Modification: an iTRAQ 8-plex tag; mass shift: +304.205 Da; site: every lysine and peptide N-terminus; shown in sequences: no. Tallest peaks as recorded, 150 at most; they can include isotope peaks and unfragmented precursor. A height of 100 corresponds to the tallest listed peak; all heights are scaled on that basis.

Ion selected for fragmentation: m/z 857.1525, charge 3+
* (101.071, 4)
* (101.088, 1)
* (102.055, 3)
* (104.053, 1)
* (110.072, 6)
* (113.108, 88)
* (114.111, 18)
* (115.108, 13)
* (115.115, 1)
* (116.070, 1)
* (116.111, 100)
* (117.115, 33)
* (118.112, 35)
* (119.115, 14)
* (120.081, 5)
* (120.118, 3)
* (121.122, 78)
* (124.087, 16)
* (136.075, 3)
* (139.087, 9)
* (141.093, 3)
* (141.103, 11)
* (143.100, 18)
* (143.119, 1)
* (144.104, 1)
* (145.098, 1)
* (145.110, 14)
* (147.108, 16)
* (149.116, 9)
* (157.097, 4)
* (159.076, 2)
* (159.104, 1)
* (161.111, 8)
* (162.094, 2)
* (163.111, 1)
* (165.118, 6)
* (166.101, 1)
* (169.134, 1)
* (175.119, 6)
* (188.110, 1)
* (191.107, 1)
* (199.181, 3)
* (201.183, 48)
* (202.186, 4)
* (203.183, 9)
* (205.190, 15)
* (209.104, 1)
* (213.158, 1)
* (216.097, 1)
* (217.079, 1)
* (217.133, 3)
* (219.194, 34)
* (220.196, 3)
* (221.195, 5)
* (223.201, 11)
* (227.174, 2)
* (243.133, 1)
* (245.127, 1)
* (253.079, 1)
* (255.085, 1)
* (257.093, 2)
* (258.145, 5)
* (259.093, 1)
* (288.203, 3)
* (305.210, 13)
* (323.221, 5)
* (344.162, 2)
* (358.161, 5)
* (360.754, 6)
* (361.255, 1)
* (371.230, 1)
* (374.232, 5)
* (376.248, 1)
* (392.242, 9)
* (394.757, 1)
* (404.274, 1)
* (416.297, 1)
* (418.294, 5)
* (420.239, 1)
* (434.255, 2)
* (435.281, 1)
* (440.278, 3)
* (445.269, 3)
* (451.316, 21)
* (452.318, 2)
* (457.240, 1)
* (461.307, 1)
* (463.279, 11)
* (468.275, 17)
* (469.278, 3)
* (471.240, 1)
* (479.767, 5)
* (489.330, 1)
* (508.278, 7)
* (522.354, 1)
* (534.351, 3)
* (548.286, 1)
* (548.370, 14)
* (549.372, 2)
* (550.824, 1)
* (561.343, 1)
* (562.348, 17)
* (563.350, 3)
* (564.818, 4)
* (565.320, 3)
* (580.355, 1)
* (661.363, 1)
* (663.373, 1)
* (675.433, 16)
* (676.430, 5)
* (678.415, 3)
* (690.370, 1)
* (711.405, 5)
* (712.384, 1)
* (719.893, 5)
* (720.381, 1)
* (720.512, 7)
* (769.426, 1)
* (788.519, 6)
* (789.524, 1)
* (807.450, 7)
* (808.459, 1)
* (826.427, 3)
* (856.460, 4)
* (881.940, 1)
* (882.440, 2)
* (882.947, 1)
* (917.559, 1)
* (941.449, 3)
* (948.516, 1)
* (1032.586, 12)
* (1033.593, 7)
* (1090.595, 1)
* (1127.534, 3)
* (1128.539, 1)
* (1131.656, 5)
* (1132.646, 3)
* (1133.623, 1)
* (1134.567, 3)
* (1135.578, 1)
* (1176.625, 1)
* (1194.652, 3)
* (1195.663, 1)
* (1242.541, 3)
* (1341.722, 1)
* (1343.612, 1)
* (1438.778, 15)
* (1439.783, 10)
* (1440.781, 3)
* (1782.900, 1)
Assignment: SAVLIEDVPFTEEDIRK (0.99)
Mods: only the fixed ones
Molecular formula: C101[13C]14H189N27[15N]2O36
Theoretical neutral mass: 2568.4260 Da
Protein: Ribonuclease, RNase K b (A0A3Q1EXT1)
Position in protein: 21-37
Protein's organism: Acanthochromis polyacanthus
Measured neutral mass: 2568.436 Da
Explained peaks: 102.055 E immonium, 113.108 reporter, 114.111 reporter, 115.108 reporter, 115.115 reporter, 116.111 reporter, 117.115 reporter, 118.112 reporter, 119.115 reporter, 120.118 reporter, 121.122 reporter, 305.210 cleaved tag, 358.161 internal-IED, 360.754 y3++, 361.255 y3++ 13C, 392.242 b1, 435.281 a2, 445.269 b2-H2O, 451.316 y1, 452.318 y1 13C, 463.279 b2, 471.240 internal-LIED, 534.351 a3, 562.348 b3, 563.350 b3 13C, 675.433 b4, 719.893 y9++, 769.426 y10++, 788.519 b5, 789.524 b5 13C, 917.559 b6, 1032.586 b7, 1033.593 b7 13C, 1131.656 b8, 1194.652 y7, 1195.663 y7 13C, 1341.722 y8, 1438.778 y9, 1439.783 y9 13C, 1440.781 y9 13C2
Apparently also in the isolation window: YPIEHGIITNWDDMEK (3+), giving 580.355 y2, 807.450 b4, 826.427 y4, 941.449 y5, 1127.534 y6

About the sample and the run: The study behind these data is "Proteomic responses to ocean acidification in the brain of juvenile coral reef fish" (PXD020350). Derived from Acanthochromis polyacanthus. The study examines how elevated CO2 (short-term, long-term developmental and inter-generational exposure) affects the brain proteome of 5-week-old juvenile spiny damselfish whose parents were either behaviourally sensitive or tolerant to elevated CO2. Pools of three brains per treatment and parental phenotype were labelled with iTRAQ 8-plex, giving two experiments (two family lines) each mixing four CO2 treatments for two parental phenotypes. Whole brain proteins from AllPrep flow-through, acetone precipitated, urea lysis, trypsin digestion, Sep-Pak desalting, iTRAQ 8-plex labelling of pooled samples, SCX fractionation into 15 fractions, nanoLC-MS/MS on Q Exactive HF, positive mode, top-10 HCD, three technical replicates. Experimental condition: material: whole brain; time: juvenile, 5 weeks old; extract: protein, tryptic peptides, SCX fractionated; mixed channels: control and elevated CO2 (short-term, long-term, inter-generational) for sensitive and tolerant parental phenotypes. Protein cleavage by trypsin. Run on Q Exactive HF.